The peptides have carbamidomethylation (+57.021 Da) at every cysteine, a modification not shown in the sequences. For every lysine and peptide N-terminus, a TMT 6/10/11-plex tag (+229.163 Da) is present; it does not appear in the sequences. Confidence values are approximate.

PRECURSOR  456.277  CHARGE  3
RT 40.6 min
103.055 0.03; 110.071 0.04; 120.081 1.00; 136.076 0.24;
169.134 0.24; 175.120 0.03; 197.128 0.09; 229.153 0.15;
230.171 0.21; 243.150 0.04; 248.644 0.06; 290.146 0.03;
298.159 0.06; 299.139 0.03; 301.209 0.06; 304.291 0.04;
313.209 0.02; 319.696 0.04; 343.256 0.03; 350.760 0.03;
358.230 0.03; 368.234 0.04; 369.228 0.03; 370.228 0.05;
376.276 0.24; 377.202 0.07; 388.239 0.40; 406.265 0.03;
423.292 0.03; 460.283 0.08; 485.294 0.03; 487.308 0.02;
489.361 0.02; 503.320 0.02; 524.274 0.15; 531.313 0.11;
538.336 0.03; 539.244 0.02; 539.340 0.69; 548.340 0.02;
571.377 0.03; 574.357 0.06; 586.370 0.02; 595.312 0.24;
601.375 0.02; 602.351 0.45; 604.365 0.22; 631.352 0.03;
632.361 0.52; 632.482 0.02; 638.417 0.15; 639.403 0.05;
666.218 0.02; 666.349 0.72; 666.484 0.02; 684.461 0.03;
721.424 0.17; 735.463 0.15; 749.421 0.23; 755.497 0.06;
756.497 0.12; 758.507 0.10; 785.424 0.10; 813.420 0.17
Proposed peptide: ASPFPVYK
Probability: 99%
PTMs: only the fixed ones
Share of listed intensity explained: 50%
Cleavages seen: 6 of 7
Neutral mass: 1365.809 Da
Ions assigned: Imm-F 120.081, Imm-Y 136.076, PV-28 internal 169.134, PV internal 197.128, intact tag 230.171, b(1) 301.209, y(4)(2+) 368.234, b(2)-18 370.228, y(1) 376.276, b(2) 388.239, b(3) 485.294, y(2) 539.340, a(4) 604.365, b(4) 632.361, y(4) 735.463

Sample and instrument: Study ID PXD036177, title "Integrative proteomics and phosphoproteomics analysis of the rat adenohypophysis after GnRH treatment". Source species: Rattus norvegicus. Sample conditions: material: adenohypophysis; multiplexed conditions: negative control and GnRH (gonadorelin) treated. The digestion used trypsin. Precursors were fragmented using HCD; instrument: Q Exactive HF.